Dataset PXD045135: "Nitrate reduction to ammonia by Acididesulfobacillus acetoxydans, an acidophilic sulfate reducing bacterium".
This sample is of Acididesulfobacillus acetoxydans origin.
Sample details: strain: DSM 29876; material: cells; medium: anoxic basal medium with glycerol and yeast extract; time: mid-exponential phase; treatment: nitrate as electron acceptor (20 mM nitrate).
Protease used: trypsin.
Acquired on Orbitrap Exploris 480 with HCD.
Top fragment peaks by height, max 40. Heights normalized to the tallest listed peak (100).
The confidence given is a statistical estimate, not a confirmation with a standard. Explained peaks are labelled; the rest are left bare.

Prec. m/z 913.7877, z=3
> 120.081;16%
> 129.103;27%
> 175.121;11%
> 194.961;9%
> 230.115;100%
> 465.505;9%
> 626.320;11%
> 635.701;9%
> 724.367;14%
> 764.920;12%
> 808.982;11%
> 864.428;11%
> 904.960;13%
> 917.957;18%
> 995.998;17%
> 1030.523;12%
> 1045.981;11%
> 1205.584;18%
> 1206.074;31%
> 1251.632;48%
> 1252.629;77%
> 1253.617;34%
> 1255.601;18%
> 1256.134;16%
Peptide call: no confident match
Observed mass: 2738.341 Da